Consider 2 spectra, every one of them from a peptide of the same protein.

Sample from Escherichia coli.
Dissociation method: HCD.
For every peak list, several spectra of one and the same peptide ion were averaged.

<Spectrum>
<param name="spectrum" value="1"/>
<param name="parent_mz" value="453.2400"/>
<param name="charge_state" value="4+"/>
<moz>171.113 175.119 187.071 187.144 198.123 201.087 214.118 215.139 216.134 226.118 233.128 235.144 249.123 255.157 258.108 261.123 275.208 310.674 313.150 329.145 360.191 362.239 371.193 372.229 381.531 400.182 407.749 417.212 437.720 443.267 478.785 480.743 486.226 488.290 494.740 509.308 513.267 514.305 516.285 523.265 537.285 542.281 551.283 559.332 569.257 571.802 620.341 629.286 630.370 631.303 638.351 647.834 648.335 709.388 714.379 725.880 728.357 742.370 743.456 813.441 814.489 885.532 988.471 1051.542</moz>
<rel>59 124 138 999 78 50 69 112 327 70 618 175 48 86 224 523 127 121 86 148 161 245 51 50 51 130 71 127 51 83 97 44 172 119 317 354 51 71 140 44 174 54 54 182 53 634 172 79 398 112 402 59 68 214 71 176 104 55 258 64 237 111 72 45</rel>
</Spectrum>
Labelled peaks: 275.208 is y2 +KK, 362.239 is y3 +S, 509.308 is y4 +F, 255.157 is y4++, 638.351 is y5 +E, 709.388 is y6 +A, 1051.542 is y9 +DNL, 647.834 is y11++ +DK, 725.880 is y13++ +GV, 261.123 is b2 +PY, 360.191 is b3 +V, 417.212 is b4 +G, 516.285 is b5 +V, 631.303 is b6 +D, 437.720 is b8++ +KD, 988.471 is b9 +N, 494.740 is b9++, 551.283 is b10++ +L, 620.341 is y5-H2O, 310.674 is y5-H2O++, 742.370 is b7-NH3, 486.226 is b9-NH3++, 542.281 is b10-H2O++, 233.128 is a2, 488.290 is a5, 198.123 is SK-H2O internal, 201.087 is AE internal, 216.134 is SK internal, 371.193 is VGVD internal, 648.335 is y11++ iso1
Top candidate: PYVGVDKDNLAEFSKK - firm, 99%

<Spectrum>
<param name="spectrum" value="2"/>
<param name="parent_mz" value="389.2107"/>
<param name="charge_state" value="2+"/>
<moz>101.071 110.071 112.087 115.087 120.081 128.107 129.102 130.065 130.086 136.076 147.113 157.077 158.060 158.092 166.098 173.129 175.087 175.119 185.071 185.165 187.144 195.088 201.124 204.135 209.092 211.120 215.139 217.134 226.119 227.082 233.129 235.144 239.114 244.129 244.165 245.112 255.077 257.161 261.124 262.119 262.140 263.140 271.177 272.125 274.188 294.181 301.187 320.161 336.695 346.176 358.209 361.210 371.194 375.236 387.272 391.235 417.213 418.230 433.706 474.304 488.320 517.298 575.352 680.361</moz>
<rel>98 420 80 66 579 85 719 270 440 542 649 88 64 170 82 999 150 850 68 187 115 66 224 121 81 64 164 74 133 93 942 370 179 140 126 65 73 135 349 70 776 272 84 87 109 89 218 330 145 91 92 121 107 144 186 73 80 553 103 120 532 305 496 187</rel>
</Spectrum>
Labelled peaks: 147.113 is y1 +K, 262.140 is y2 +D, 361.210 is y3 +V, 418.230 is y4 +G, 517.298 is y5 +V, 680.361 is y6 +Y, 261.124 is b2 +PY, 417.213 is b4 +VG, 129.102 is y1-H2O, 130.086 is y1-NH3, 244.129 is y2-H2O, 245.112 is y2-NH3, 233.129 is a2, 272.125 is GVD internal, 320.161 is YVG internal, 371.194 is VGVD internal, 136.076 is imm. Y, 263.140 is y2 iso1
Top candidate: PYVGVDK - firm, 99%

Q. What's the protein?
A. D-galactose/methyl-galactoside binding periplasmic protein MglB (mglB, P0AEE5).

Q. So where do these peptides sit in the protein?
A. PYVGVDK (317-323), PYVGVDKDNLAEFSKK (317-332).

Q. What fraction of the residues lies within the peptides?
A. Of the 332 residues in the protein, the peptides cover 16, or 5%.